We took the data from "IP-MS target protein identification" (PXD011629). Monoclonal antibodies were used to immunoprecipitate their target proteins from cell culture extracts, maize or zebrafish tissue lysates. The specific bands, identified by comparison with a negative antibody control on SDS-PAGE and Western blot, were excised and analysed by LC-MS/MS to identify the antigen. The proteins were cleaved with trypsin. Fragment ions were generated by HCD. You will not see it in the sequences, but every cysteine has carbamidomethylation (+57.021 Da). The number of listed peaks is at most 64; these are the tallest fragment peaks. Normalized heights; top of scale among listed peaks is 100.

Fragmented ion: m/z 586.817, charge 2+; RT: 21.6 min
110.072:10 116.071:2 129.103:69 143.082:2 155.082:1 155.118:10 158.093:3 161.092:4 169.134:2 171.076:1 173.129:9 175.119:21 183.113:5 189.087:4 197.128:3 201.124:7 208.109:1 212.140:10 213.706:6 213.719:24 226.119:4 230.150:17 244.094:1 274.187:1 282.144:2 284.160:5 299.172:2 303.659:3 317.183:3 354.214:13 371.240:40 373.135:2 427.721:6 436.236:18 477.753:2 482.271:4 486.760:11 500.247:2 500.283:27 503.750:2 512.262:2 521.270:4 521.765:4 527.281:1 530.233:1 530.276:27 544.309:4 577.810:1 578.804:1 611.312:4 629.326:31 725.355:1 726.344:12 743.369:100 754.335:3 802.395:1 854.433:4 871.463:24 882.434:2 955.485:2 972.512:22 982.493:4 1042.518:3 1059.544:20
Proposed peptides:
1. ISTKNEEPVR | 0.99
Molecular formula: C49H85N15O18; Calculated mass: 1171.6197 Da; Backbone bonds with an ion: 9 of 9; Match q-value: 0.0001; From protein: SWI/SNF complex subunit SMARCC1 (SMARCC1, Q92922); Precursor neutral mass: 1171.619 Da
Matched peaks:
158.093 y1-NH3+
161.092 int ST-CO
169.134 int PV-CO
171.076 int ST-H2O
173.129 a2+
175.119 y1+
183.113 b2-H2O+
189.087 int ST
197.128 int PV
201.124 b2+
212.140 int TK-H2O
230.150 int TK
244.094 int NE
274.187 y2+
284.160 b3-H2O+
299.172 int STK-H2O
317.183 int STK
354.214 y3-NH3+
371.240 y3+
373.135 int NEE
427.721 y7-NH3++
436.236 y7++
477.753 y8-H2O++
482.271 y4-H2O+
486.760 y8++
500.283 y4+
521.270 y9-H2O++
521.765 y9-NH3++
527.281 b5-NH3+
530.276 y9++
544.309 b5+
577.810 precursor-H2O++
611.312 y5-H2O+
629.326 y5+
725.355 y6-H2O+
726.344 y6-NH3+
743.369 y6+
802.395 b7+
854.433 y7-NH3+
871.463 y7+
955.485 y8-NH3+
972.512 y8+
1042.518 y9-NH3+
1059.544 y9+